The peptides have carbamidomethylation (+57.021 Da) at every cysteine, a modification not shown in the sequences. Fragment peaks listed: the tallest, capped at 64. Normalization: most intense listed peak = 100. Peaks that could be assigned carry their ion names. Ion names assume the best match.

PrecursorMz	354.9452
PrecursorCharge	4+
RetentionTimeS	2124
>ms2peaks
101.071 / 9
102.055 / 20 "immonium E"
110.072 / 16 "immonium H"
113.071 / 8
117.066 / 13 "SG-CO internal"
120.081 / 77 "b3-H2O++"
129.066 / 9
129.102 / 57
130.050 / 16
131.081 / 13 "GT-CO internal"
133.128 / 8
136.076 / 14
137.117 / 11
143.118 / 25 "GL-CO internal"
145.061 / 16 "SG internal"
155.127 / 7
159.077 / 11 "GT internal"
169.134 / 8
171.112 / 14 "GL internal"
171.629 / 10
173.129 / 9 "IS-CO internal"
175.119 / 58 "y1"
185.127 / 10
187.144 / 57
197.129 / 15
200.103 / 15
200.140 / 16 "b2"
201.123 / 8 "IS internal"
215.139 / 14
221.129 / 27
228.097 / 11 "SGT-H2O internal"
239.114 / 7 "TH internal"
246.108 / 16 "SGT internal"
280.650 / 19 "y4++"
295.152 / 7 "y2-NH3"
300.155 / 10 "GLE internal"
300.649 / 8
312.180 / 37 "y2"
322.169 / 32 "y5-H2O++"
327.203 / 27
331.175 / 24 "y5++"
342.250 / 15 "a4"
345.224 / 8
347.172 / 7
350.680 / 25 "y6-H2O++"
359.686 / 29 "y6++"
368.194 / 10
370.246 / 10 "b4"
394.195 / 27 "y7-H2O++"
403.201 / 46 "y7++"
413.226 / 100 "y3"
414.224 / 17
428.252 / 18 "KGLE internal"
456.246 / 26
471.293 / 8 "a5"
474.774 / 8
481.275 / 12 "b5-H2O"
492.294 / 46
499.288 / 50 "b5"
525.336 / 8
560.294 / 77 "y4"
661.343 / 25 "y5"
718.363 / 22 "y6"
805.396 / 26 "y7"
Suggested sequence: AKGLEISGTFTHR (99%)
PTMs: none
Mass error: -0.3 ppm
Bonds covered: 10 of 12
Source protein: AP-2 complex subunit beta (AP2B1, P63010)
Protein positions: 720-732
Protein's organism: Homo sapiens

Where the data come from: The specimen is from Homo sapiens. Recorded for this sample: extract: whole proteome; method: triplex SILAC (light/medium/heavy), basic reversed-phase fractionation, Q Exactive; silac mix: light DMSO, medium lenalidomide 1 uM, heavy lenalidomide 10 uM; fraction: 07. Protein digestion was performed with trypsin. MS2 fragmentation method: HCD.